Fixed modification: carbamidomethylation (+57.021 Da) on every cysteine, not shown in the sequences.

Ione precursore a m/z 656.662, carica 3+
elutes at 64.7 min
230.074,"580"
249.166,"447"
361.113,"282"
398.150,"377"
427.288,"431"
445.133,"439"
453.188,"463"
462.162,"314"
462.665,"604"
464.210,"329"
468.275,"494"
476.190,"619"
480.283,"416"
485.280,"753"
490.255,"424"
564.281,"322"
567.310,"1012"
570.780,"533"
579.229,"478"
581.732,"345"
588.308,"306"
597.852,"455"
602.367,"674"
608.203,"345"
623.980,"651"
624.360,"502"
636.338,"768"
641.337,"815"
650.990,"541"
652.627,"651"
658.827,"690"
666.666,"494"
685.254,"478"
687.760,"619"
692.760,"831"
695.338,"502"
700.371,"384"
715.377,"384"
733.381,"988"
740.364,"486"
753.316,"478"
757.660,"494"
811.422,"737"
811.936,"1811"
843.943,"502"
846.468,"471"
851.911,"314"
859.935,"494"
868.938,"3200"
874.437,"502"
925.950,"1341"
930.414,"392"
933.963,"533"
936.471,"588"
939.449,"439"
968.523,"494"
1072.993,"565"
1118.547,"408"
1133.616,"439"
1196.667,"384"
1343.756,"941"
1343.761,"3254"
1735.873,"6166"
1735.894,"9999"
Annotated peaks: y4 = 490.255; y6 +DK = 733.381; y7 +L = 846.468; y8^2 +I = 480.283; y10 +SS = 1133.616; y10^2 = 567.310; y12 +PL = 1343.756; y14^2 +DY = 811.422; y15 +N = 1735.894; y16^2 +M = 933.963; b4 = 462.162; y6-H2O = 715.377; y15-NH3^2 = 859.935; b4-NH3 = 445.133; b5-NH3 = 608.203; b15-H2O^2 = 851.911; precursor-NH3^3 = 650.990
Ranking:
- TMNDYPLSSILDKQNTK, probability 0.99
Calculated mass: 1966.9670 Da | Share of listed intensity explained: 33% | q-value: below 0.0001 | Organism: Flavobacterium johnsoniae | Measured neutral mass: 1966.964 Da | Order not fixed by the main ion series: P6-L7, D12-K13, Q14-K17

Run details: The sample is from Flavobacterium johnsoniae. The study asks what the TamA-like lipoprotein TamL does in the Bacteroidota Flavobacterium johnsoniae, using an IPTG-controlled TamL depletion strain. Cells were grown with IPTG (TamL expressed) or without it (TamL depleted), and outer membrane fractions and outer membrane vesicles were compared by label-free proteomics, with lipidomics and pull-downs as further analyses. Conditions of this sample: medium: CYE medium. Digestion of the proteins employed trypsin. Measurements were performed with timsTOF Pro as the instrument.